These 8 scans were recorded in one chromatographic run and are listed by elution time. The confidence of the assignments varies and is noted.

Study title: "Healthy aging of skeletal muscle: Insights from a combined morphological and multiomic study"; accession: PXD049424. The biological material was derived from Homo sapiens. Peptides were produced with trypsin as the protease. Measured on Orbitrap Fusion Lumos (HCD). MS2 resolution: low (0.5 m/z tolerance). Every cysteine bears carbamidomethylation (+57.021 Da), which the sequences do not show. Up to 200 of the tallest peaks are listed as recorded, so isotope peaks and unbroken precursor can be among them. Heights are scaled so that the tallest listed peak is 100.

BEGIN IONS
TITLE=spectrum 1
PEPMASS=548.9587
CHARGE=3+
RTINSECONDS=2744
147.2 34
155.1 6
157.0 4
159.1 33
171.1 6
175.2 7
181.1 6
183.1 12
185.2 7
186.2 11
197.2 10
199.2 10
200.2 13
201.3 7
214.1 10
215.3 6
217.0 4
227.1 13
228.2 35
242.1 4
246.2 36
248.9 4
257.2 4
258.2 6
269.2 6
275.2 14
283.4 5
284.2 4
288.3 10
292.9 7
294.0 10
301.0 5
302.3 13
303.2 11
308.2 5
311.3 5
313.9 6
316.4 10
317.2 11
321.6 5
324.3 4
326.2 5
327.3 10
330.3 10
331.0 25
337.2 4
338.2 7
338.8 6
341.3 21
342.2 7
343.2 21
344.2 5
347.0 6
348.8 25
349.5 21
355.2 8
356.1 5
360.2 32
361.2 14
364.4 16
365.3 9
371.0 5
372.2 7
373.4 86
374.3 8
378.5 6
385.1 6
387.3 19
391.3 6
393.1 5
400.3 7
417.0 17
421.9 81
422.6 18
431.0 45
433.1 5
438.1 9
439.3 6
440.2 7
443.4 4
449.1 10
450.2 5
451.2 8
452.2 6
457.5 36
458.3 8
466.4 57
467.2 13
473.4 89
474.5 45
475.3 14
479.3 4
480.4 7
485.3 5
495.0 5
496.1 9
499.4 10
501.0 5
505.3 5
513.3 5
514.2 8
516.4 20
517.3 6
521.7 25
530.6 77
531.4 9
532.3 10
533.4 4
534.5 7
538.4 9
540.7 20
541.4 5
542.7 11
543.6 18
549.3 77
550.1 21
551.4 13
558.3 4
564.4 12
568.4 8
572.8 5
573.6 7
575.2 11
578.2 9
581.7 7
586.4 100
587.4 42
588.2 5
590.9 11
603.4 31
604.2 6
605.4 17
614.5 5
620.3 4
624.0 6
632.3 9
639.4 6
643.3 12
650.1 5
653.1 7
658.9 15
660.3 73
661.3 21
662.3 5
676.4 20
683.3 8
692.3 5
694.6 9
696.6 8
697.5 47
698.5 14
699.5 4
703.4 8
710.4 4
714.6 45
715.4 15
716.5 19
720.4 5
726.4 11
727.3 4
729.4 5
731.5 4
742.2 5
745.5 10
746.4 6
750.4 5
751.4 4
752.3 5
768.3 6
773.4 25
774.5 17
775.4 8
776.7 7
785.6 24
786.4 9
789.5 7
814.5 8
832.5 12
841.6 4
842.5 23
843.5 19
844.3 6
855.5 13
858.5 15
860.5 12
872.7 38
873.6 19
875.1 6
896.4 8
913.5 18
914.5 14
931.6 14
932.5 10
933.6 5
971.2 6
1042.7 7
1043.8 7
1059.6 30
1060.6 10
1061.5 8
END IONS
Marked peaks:
147.2	y1
159.1	imm. W
228.2	y2-H2O
246.2	y2
302.3	b4^2+
360.2	y3
387.3	b6^2+
421.9	b7-H2O^2+
431.0	b7^2+
457.5	b8-H2O^2+
466.4	b8^2+ or b3
473.4	y4
530.6	b9^2+
586.4	y5
587.4	y5 iso1
603.4	b4
604.2	b4 iso1
658.9	y12^2+
660.3	b5
661.3	b5 iso1
714.6	y6
715.4	y6 iso1
773.4	b6
785.6	y7
786.4	y7 iso1
860.5	b7
872.7	y8
873.6	y8 iso1
931.6	b8
932.5	b8 iso1
1042.7	y10
1059.6	b9
1060.6	b9 iso1
Putative peptide: [Formyl]-NWHHGLSAQILNVK 75%
Precursor neutral mass: 1643.854 Da

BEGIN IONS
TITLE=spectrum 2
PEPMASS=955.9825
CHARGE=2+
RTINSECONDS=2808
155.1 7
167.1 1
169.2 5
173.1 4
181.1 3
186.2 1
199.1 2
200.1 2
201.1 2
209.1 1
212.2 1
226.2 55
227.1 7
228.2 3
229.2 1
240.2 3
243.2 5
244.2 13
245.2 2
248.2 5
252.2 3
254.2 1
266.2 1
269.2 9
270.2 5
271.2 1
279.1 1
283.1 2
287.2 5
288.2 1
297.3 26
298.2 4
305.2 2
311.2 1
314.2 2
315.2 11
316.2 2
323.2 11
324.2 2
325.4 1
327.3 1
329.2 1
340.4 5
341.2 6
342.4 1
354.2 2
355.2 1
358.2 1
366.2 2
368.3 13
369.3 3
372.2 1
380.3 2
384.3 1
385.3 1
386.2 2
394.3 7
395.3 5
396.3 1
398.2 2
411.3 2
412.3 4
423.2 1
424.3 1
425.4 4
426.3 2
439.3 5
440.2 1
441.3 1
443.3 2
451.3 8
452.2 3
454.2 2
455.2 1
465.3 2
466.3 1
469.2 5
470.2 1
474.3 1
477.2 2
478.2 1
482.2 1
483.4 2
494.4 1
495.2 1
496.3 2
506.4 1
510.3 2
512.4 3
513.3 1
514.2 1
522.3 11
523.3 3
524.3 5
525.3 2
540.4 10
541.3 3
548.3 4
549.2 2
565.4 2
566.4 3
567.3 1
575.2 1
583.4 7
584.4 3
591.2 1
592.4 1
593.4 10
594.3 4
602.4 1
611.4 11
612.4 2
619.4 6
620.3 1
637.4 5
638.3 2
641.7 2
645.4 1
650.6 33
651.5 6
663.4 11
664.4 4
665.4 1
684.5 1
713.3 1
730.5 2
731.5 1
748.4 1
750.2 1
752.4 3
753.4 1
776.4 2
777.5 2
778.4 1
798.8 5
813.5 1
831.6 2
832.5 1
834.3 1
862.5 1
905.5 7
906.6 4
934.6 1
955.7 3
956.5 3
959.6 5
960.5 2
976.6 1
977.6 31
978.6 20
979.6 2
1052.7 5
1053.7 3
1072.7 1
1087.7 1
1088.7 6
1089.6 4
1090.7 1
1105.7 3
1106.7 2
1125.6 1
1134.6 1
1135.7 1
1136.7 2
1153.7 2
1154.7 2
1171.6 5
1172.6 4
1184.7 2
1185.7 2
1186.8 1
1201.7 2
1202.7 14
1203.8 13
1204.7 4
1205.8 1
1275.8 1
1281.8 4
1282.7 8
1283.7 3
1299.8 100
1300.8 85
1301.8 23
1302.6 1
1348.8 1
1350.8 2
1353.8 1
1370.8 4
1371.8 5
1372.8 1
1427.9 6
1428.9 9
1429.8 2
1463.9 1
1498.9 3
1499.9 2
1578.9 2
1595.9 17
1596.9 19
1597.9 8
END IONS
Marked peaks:
155.1	b2-H2O
173.1	b2
226.2	b3-H2O
244.2	b3
248.2	y2
287.2	a4
297.3	b4-H2O
315.2	b4
394.3	b5-H2O
412.3	b5
465.3	b6-H2O
466.3	b6-H2O iso1
512.4	a7
522.3	b7-H2O
523.3	b7-H2O iso1
524.3	y4
525.3	y4 iso1
540.4	b7
541.3	b7 iso1
583.4	a8
593.4	b8-H2O
594.3	b8-H2O iso1
611.4	b8
612.4	b8 iso1
619.4	y5-H2O
620.3	y5-H2O iso1
637.4	y5
638.3	y5 iso1
650.6	y11^2+
752.4	y6
753.4	y6 iso1
905.5	a11
959.6	y8-H2O
977.6	y8
978.6	y8 iso1
1088.7	y9-NH3
1089.6	y9-NH3 iso1
1105.7	y9
1106.7	y9 iso1
1202.7	y10
1203.8	y10 iso1
1281.8	y11-H2O
1282.7	y11-NH3
1283.7	y11-NH3 iso1
1299.8	y11
1300.8	y11 iso1
1370.8	y12
1427.9	y13
1578.9	y15-NH3
1595.9	y15
1596.9	y15 iso1
Putative peptide: ATAAPAGAPPQPQDLEFTK picked at isotope +1 60%; or ATAAPAGAPPQ[Deamidated]PQDLEFTK 15%; or ATAAPAGAPPQPQ[Deamidated]DLEFTK 10%
Precursor neutral mass: 1909.950 Da (M+1 peak)

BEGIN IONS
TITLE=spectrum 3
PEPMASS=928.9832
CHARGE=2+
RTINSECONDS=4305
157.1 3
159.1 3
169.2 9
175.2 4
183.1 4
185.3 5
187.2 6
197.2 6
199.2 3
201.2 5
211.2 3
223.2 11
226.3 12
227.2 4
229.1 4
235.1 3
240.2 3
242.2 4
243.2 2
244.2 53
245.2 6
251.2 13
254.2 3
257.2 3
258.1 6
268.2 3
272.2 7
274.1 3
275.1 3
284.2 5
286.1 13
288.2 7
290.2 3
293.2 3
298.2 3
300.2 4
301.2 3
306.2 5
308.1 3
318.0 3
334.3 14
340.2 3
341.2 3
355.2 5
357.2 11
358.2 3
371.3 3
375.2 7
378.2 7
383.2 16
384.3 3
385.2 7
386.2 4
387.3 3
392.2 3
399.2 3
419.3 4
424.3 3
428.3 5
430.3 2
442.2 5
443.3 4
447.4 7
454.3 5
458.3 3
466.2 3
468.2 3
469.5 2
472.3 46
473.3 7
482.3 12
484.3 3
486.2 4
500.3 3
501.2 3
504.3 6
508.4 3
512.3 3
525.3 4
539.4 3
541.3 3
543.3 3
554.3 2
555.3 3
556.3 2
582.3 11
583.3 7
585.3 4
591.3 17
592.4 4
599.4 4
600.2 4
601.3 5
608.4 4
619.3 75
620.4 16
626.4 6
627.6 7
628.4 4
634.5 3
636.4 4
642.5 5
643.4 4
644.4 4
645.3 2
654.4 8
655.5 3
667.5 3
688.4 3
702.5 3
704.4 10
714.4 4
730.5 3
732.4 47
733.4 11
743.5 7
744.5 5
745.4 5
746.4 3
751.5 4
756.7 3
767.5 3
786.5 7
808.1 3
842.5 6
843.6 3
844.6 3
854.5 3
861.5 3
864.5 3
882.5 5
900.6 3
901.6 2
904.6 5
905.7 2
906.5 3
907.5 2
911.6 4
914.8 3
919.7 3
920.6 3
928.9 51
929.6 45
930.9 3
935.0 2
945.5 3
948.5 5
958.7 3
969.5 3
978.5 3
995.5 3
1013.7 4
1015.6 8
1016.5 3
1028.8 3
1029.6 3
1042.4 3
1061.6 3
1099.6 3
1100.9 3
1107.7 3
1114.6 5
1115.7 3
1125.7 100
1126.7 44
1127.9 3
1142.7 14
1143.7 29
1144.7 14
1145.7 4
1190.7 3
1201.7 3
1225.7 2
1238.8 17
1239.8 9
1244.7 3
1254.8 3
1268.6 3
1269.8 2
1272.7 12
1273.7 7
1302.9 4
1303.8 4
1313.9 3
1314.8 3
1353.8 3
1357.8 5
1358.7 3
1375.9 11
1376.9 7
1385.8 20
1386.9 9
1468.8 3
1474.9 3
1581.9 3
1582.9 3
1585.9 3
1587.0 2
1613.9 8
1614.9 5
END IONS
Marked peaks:
157.1	b2
226.3	y2-H2O
244.2	y2
258.1	a3
268.2	b3-H2O
286.1	b3
355.2	a4
357.2	y3-H2O
375.2	y3
383.2	b4
384.3	b4 iso1
472.3	y4
473.3	y4 iso1
482.3	b5
585.3	y5
591.3	a6
601.3	b6-H2O
619.3	b6
620.4	b6 iso1
642.5	y6
704.4	a7
714.4	b7-H2O
732.4	b7
733.4	b7 iso1
743.5	y7
842.5	y8
843.6	y8 iso1
882.5	b9-H2O
900.6	b9
1015.6	b10
1016.5	b10 iso1
1107.7	y11-H2O
1114.6	b11
1115.7	b11 iso1
1125.7	y11
1126.7	y11 iso1
1238.8	y12
1239.8	y12 iso1
1272.7	b13
1273.7	b13 iso1
1375.9	y13
1376.9	y13 iso1
1385.8	b14
1386.9	b14 iso1
1474.9	y14
1613.9	b16
1614.9	b16 iso1
Putative peptide: [Formyl]-AGEPVHIPADVTGLPMPK 90%
Mods: formylation on the N-terminus | Matched intensity: 49% | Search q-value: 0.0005 | Precursor neutral mass: 1855.952 Da

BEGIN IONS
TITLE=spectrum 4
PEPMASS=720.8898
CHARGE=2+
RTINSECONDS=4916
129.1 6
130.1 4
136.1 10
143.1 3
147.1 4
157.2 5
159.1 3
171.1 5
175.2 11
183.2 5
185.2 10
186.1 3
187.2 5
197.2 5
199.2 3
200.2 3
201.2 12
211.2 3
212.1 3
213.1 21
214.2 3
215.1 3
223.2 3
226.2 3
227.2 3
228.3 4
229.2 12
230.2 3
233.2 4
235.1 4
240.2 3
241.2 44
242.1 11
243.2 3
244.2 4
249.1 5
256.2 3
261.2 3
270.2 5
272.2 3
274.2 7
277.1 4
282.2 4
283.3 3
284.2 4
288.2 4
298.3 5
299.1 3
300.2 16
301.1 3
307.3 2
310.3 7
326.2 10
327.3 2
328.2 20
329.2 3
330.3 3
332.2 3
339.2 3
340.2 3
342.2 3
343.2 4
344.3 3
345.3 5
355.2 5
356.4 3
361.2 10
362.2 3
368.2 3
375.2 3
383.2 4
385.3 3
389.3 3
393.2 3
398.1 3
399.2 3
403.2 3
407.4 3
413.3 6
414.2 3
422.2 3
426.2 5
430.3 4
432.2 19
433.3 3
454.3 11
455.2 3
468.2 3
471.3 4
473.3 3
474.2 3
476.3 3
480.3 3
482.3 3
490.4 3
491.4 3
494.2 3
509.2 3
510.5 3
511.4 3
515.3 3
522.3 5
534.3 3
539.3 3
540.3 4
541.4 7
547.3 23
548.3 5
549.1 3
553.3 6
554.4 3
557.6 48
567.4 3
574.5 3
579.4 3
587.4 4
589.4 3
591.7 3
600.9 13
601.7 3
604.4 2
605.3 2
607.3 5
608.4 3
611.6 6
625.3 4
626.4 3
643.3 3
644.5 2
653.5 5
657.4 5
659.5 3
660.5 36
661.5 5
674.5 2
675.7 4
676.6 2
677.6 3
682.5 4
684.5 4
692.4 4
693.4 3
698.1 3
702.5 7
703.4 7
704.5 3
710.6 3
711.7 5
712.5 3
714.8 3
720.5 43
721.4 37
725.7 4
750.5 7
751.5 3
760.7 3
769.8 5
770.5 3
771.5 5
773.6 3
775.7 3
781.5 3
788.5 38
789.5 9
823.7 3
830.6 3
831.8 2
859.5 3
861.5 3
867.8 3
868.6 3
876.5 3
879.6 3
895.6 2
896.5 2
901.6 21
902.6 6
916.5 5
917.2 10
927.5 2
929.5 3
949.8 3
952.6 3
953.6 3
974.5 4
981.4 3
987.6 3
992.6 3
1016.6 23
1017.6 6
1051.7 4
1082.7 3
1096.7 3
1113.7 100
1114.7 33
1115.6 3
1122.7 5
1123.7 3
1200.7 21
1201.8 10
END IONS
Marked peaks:
175.2	y1
213.1	a2
223.2	b2-H2O
241.2	b2
274.2	y2
300.2	a3
310.3	b3-H2O
328.2	b3
361.2	y3
362.2	y3 iso1
432.2	y4
433.3	y4 iso1
522.3	b5-H2O
540.3	b5
547.3	y5
548.3	y5 iso1
557.6	y10^2+
600.9	y11^2+
653.5	b6
660.5	y6
661.5	y6 iso1
781.5	b7
788.5	y7
789.5	y7 iso1
901.6	y8
902.6	y8 iso1
992.6	b9-NH3
1016.6	y9
1017.6	y9 iso1
1113.7	y10
1114.7	y10 iso1
1200.7	y11
1201.8	y11 iso1
Putative peptide: [Formyl]-LVSPDLQLDASVR 85%
Mods: formylation on the N-terminus | Matched intensity: 45% | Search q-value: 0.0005 | Precursor neutral mass: 1439.765 Da

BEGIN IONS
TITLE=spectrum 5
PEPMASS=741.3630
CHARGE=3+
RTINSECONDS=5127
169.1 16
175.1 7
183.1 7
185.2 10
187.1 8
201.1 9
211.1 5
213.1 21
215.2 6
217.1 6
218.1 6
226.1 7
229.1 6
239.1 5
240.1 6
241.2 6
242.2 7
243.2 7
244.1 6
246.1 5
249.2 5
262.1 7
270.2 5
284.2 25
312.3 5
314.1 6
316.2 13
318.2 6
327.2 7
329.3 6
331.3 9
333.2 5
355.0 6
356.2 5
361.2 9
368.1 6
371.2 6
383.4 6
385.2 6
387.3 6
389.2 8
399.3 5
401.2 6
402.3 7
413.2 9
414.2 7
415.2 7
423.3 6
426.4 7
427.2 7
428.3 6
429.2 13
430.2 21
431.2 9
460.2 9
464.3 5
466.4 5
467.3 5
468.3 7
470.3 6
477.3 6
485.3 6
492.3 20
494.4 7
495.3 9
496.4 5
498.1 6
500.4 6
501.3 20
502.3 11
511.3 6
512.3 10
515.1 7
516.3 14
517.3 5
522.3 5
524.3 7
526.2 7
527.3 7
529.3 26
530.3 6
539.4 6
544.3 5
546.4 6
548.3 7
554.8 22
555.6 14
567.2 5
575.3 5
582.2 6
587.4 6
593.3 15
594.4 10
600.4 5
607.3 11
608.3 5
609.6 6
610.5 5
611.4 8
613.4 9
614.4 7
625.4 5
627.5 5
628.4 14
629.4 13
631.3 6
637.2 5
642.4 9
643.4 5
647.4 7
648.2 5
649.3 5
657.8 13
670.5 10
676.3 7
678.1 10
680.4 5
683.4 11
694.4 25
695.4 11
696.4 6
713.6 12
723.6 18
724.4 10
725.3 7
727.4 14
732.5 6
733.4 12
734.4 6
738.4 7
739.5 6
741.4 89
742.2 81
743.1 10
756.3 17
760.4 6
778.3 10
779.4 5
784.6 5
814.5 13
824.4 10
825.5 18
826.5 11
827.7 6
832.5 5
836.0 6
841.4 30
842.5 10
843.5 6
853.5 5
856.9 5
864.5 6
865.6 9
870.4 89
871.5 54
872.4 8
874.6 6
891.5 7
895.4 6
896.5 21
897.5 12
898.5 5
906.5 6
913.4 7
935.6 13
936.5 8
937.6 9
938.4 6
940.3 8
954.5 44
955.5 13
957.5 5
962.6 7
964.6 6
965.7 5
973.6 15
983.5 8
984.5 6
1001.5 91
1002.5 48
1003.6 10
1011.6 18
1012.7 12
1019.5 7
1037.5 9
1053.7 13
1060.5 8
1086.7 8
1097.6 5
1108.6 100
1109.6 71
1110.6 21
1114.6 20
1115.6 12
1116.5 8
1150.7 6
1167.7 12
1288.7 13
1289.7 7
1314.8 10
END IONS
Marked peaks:
201.1	y2-NH3
242.2	b2
331.3	y3
413.2	y7^2+
460.2	y4
492.3	b4
501.3	b8^2+
554.8	y10^2+
593.3	b5
607.3	y5
608.3	y5 iso1
694.4	y6
695.4	y6 iso1
738.4	b6-H2O
825.5	y7
826.5	y7 iso1
870.4	b7
871.5	b7 iso1
896.5	y8
897.5	y8 iso1
983.5	b8-H2O
1001.5	b8
1002.5	b8 iso1
1011.6	y9
1012.7	y9 iso1
1108.6	y10
1109.6	y10 iso1
1114.6	b9
1115.6	b9 iso1
Putative peptide: [Formyl]-NVIHTYNMLPDAMSFELAK 80%
Precursor neutral mass: 2221.067 Da

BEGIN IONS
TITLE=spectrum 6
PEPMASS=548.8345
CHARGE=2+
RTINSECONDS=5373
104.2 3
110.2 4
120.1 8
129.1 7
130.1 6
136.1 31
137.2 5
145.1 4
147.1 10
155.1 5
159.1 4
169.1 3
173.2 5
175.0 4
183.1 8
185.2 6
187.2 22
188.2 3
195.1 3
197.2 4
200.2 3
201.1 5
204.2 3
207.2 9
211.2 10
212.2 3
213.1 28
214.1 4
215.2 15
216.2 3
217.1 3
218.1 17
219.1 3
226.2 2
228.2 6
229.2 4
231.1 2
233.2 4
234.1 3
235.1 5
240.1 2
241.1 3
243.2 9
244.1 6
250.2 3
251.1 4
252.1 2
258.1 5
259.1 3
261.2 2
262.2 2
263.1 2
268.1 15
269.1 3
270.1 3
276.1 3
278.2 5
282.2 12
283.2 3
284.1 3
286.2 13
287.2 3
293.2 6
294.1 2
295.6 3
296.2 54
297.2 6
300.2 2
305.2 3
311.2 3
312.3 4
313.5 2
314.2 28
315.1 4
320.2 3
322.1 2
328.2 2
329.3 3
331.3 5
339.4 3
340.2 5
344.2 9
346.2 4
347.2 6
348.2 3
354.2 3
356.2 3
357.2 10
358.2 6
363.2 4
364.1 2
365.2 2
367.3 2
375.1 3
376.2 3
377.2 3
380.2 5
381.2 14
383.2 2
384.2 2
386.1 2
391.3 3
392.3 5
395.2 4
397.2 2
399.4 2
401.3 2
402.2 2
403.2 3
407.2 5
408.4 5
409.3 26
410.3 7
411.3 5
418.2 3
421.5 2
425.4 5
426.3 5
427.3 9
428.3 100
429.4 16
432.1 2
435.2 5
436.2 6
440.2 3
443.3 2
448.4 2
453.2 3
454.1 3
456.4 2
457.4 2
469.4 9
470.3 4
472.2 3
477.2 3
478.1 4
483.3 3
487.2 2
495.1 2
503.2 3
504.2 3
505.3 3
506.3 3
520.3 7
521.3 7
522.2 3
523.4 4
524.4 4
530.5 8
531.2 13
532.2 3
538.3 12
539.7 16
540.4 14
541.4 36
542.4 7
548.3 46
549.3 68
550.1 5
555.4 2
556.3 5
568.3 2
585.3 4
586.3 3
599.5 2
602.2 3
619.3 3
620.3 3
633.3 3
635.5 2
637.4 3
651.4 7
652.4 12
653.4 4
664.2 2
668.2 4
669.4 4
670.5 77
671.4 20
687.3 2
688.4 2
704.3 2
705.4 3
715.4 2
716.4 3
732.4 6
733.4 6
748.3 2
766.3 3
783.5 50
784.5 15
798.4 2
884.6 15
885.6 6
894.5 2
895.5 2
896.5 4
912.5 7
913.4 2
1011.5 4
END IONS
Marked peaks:
147.1	y1
185.2	a2
195.1	b2-H2O
213.1	b2
218.1	y2
286.2	a3
296.2	b3-H2O
314.2	b3
331.3	y3
409.3	b4-H2O
427.3	b4
428.3	y4
429.4	y4 iso1
469.4	y9-H2O^2+
538.3	b5-H2O
539.7	prec-H2O^2+
541.4	y5
542.4	y5 iso1
556.3	b5
651.4	b6-H2O
652.4	y6-H2O
669.4	b6
670.5	y6
671.4	y6 iso1
783.5	y7
784.5	y7 iso1
884.6	y8
885.6	y8 iso1
Putative peptide: [Formyl]-IATLEIPLAK 80%
Precursor neutral mass: 1095.654 Da

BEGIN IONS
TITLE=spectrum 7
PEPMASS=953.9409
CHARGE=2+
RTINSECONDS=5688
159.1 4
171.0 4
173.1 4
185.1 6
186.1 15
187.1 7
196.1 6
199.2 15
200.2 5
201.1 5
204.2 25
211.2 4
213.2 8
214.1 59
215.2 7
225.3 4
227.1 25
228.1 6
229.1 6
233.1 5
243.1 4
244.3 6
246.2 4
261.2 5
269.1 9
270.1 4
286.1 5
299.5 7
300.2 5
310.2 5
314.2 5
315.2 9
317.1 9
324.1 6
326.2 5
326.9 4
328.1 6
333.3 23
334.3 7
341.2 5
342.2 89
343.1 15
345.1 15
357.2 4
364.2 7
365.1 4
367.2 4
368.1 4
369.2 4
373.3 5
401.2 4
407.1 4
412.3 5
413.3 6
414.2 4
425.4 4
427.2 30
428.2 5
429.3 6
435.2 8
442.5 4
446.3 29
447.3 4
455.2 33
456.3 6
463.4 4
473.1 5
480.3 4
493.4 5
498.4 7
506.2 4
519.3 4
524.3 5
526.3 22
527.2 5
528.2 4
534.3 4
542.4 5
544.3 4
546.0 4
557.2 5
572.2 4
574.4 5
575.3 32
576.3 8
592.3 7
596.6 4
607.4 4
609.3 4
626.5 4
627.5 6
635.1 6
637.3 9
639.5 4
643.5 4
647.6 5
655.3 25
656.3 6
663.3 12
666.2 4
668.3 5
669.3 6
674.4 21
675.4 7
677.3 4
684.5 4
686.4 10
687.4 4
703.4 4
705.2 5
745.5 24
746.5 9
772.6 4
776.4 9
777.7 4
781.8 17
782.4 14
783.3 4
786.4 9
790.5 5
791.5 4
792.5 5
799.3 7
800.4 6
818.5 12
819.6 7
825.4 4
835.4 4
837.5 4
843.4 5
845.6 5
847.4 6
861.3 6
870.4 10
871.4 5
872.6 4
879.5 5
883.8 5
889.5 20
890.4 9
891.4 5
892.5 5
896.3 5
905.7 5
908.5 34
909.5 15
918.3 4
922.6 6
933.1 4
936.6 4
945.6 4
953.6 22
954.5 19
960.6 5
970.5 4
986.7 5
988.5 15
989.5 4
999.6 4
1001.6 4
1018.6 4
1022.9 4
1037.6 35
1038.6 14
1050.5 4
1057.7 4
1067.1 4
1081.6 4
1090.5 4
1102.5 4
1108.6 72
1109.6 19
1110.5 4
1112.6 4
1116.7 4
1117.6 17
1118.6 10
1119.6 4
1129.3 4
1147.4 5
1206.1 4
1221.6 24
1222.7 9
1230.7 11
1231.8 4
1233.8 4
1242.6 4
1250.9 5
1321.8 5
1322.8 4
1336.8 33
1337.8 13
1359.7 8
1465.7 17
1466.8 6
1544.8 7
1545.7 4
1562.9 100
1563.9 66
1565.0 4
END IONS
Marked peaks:
186.1	a2
196.1	b2-H2O
204.2	y2
214.1	b2
315.2	y3-H2O
317.1	a3
328.1	b3-NH3
333.3	y3
345.1	b3
429.3	y4-NH3
446.3	y4
447.3	y4 iso1
575.3	y5
576.3	y5 iso1
668.3	b6-H2O
669.3	b6-NH3
674.4	y6
675.4	y6 iso1
686.4	b6
687.4	b6 iso1
745.5	y7
746.5	y7 iso1
782.4	b7-NH3
783.3	b7-NH3 iso1
799.3	b7
870.4	b8
871.4	b8 iso1
908.5	y8
909.5	y8 iso1
1037.6	y9
1038.6	y9 iso1
1108.6	y10
1109.6	y10 iso1
1221.6	y11
1222.7	y11 iso1
1336.8	y12
1337.8	y12 iso1
1465.7	y13
1466.8	y13 iso1
1544.8	y14-H2O
1562.9	y14
1563.9	y14 iso1
Putative peptide: [Formyl]-NAMPEDIAEYAVEIEGK 70%
Precursor neutral mass: 1905.867 Da

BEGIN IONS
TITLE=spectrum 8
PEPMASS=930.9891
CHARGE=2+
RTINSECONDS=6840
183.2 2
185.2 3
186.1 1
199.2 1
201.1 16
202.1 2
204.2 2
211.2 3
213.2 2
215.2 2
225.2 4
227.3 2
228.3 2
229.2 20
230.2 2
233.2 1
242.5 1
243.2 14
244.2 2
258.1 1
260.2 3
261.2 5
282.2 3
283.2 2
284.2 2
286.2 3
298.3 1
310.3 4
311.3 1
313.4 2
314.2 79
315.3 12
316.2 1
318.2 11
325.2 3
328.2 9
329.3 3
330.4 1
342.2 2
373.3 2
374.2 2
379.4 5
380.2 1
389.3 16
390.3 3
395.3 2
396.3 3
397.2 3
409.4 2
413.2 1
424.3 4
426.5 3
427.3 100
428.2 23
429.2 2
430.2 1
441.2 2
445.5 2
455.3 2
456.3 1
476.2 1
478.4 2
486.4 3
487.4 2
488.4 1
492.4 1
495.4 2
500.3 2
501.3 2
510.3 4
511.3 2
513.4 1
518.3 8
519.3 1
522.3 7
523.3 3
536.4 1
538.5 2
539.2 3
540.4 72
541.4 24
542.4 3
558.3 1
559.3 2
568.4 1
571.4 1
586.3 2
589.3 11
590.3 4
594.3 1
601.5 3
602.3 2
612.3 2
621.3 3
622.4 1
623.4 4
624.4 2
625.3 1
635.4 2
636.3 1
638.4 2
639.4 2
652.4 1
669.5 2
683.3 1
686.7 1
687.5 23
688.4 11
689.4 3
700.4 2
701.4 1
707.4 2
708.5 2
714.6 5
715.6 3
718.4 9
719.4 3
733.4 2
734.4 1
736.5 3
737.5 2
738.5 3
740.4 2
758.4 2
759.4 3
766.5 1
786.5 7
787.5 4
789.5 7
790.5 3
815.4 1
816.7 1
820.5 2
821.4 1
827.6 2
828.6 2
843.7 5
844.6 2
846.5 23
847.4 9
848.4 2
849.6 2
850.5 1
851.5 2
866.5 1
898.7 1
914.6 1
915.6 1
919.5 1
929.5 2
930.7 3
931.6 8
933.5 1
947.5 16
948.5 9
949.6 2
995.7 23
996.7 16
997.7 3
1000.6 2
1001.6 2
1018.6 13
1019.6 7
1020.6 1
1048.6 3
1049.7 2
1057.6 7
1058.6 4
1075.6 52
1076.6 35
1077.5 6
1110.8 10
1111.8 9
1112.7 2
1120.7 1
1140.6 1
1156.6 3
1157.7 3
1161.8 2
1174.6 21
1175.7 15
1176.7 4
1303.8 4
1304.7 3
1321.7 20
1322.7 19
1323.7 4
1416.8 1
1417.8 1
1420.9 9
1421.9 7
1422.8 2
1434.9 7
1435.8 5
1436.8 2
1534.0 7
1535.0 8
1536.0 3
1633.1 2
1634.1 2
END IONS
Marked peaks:
204.2	y2
215.2	a2
225.2	b2-H2O
243.2	b2
261.2	y3
286.2	a3
314.2	b3
318.2	y4
389.3	y5
390.3	y5 iso1
409.4	b4-H2O
427.3	b4
428.2	b4 iso1
518.3	y6
519.3	y6 iso1
522.3	b5-H2O
540.4	b5
541.4	b5 iso1
589.3	y7
590.3	y7 iso1
687.5	b6
688.4	b6 iso1
718.4	y8
719.4	y8 iso1
786.5	b7
787.5	b7 iso1
789.5	y9
790.5	y9 iso1
843.7	b8
844.6	b8 iso1
846.5	y10
847.4	y10 iso1
947.5	y11
948.5	y11 iso1
1000.6	y12-H2O
1001.6	y12-H2O iso1
1018.6	y12
1019.6	y12 iso1
1057.6	y13-H2O
1075.6	y13
1076.6	y13 iso1
1156.6	y14-H2O
1174.6	y14
1175.7	y14 iso1
1303.8	y15-H2O
1321.7	y15
1322.7	y15 iso1
1434.9	y16
1435.8	y16 iso1
Putative peptide: [Formyl]-TLALLFVGATGAEAEAGGGK 90%
Mods: formylation on the N-terminus | Matched intensity: 63% | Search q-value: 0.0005 | Precursor neutral mass: 1859.964 Da